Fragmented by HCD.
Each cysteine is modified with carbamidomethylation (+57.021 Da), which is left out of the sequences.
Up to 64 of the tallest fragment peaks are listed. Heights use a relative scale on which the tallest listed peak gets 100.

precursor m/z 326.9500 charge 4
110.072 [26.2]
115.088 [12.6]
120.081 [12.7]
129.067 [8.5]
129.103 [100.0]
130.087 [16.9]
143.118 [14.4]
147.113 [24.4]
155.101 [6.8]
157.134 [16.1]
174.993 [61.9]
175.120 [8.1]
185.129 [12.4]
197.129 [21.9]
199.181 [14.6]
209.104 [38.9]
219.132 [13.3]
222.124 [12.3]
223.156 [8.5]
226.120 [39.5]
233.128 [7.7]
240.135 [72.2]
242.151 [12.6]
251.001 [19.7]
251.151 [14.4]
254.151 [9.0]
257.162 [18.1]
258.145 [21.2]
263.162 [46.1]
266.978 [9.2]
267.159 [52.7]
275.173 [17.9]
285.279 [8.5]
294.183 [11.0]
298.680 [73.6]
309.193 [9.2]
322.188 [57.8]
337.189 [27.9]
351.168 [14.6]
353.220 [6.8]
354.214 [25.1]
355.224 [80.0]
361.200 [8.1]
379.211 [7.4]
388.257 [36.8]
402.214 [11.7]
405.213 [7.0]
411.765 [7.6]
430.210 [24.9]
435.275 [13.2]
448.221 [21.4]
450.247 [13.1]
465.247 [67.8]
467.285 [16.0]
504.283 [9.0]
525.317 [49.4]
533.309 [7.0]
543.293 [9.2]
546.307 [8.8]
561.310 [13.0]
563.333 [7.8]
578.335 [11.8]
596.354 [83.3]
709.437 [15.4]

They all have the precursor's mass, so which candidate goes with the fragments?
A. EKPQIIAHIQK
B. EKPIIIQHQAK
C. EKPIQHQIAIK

Best fit: A
Matched b and y ions per candidate: 10 for A, 3 for B and 4 for C.

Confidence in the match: 90%
Peak labels:
immonium H 110.072
y1-18 129.103
y1-17 130.087
y1 147.113
internal-IA-28 157.134
internal-IA 185.129
internal-AH 209.104
internal-HI-28 223.156
internal-PQ 226.120
b4-18^2+ 233.128
b2-18 240.135
internal-QI 242.151
internal-HI 251.151
y2-18 257.162
b2 258.145
y4^2+ 263.162
y2 275.173
y5^2+ 298.680
internal-IAH 322.188
b3-18 337.189
internal-KPQ 354.214
y6^2+ 355.224
internal-HIQ 379.211
y3 388.257
y7^2+ 411.765
internal-IIAH 435.275
internal-AHIQ 450.247
b4-18 465.247
y8-17^2+ 467.285
y4 525.317
b5-18 578.335
y5 596.354